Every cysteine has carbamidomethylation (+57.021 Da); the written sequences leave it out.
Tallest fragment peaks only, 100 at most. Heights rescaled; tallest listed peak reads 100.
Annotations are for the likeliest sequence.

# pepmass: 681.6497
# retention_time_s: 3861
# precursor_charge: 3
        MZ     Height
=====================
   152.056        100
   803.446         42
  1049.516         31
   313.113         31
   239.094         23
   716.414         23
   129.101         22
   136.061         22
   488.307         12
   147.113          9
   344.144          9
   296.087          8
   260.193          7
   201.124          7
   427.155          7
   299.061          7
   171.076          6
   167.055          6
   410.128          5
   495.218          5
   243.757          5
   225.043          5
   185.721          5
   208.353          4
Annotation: 147.113 -> y1 +K | 260.193 -> y2 +I | 488.307 -> y4 +DI | 716.414 -> y6 +LD | 803.446 -> y7 +S | 1049.516 -> y9 +DM | 129.101 -> y1-H2O | 313.113 -> b3-H3PO4 | 427.155 -> b4-H3PO4 | 201.124 -> internal-SL | 344.144 -> internal-LDD
Ranked matches:
- S(ph)NENLDKIDMSLDDIIK, 0.99
Modified residues: phosphorylation on S1; Formula: C82H140N21O35PS; Monoisotopic mass: 2041.9279 Da; Mass error: -0.3 ppm; Backbone bonds with an ion: 6 of 16; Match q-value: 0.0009; Organism: Homo sapiens; Observed mass: 2041.927 Da; Order taken from the database: S1-I8, D9-M10, L12-D13, D14-I15

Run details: This sample is of Homo sapiens origin. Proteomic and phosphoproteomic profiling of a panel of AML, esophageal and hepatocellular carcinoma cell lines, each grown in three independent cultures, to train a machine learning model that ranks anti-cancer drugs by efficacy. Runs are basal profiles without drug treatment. The sample: material: cancer cell line. The protease here was trypsin. Acquired on Q Exactive Plus.